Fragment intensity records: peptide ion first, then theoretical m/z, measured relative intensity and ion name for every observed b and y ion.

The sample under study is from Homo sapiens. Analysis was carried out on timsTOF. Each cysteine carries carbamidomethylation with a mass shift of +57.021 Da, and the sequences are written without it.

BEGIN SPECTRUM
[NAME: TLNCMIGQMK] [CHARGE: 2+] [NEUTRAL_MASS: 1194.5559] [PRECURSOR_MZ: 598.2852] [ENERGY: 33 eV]
981.431 / 56 = y8+; 867.389 / 22 = y7+; 733.337 / 40 = b6+; 707.358 / 100 = y6+; 576.317 / 63 = y5+; 489.213 / 63 = b4+; 463.233 / 39 = y4+; 406.212 / 31 = y3+;
278.153 / 53 = y2+
END SPECTRUM

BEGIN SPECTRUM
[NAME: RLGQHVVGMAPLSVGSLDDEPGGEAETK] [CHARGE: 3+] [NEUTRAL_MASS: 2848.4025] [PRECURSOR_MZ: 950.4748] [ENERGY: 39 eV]
1404.613 / 8 = y14+; 1260.559 / 18 = y12+; 1147.475 / 21 = y11+; 1049.567 / 18 = b10+; 1031.523 / 28 = b20++; 917.421 / 42 = y9+; 900.929 / 35 = y18++; 851.975 / 39 = b17++;
795.860 / 58 = y16++; 790.468 / 41 = b7+; 788.378 / 46 = y8+; 751.917 / 100 = b15++; 691.400 / 5 = b6+; 674.299 / 36 = y13++; 673.872 / 25 = b13++; 630.356 / 44 = b12++;
592.331 / 43 = b5+; 577.283 / 24 = y5+; 525.287 / 88 = b10++; 489.769 / 29 = b9++; 455.272 / 43 = b4+; 448.240 / 42 = y4+
END SPECTRUM

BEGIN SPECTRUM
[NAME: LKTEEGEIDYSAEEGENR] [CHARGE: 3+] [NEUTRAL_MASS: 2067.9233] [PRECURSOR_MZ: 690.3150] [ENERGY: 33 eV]
1465.669 / 43 = b13+; 1015.494 / 58 = b9+; 900.467 / 43 = b8+; 891.380 / 27 = y8+; 804.348 / 58 = y7+; 733.338 / 67 = b13++; 733.311 / 54 = y6+; 604.269 / 62 = y5+;
508.251 / 59 = b9++; 475.226 / 48 = y4+; 402.678 / 100 = y7++
END SPECTRUM

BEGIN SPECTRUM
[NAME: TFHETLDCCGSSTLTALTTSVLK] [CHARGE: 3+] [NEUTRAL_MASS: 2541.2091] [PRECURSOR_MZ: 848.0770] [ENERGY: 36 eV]
1395.530 / 6 = b12+; 1378.779 / 16 = y14+; 1321.757 / 13 = y13+; 1308.498 / 20 = b11+; 1234.725 / 22 = y12+; 1221.466 / 24 = b10+; 1164.445 / 3 = b9+; 1147.693 / 17 = y11+;
1046.646 / 34 = y10+; 1004.414 / 29 = b8+; 947.919 / 34 = b17++; 933.562 / 100 = y9+; 891.377 / 12 = b16++; 855.859 / 27 = b15++; 849.924 / 32 = y16++; 844.384 / 50 = b7+;
832.514 / 67 = y8+; 805.335 / 17 = b14++; 769.908 / 9 = y15++; 761.477 / 84 = y7+; 748.793 / 26 = b13++; 729.357 / 25 = b6+; 698.269 / 33 = b12++; 654.753 / 57 = b11++;
648.393 / 49 = y6+; 616.273 / 26 = b5+; 611.237 / 23 = b10++; 582.726 / 39 = b9++; 574.350 / 19 = y11++; 547.345 / 30 = y5+; 523.826 / 18 = y10++; 515.225 / 18 = b4+;
502.711 / 22 = b8++; 467.284 / 20 = y9++; 446.297 / 75 = y4+; 422.695 / 40 = b7++; 386.182 / 33 = b3+
END SPECTRUM

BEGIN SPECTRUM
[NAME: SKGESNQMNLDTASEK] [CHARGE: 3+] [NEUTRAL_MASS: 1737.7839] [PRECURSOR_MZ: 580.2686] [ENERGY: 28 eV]
1008.467 / 37 = y9+; 976.415 / 49 = b9+; 877.426 / 53 = y8+; 862.372 / 24 = b8+; 763.383 / 44 = y7+; 732.325 / 46 = b14++; 731.332 / 100 = b7+; 650.299 / 38 = y6+;
625.788 / 32 = y11++; 603.273 / 30 = b6+; 545.253 / 42 = b10++; 535.272 / 59 = y5+; 489.230 / 53 = b5+; 488.711 / 59 = b9++; 434.225 / 52 = y4+; 402.198 / 47 = b4+;
366.170 / 75 = b7++; 276.155 / 43 = y2+
END SPECTRUM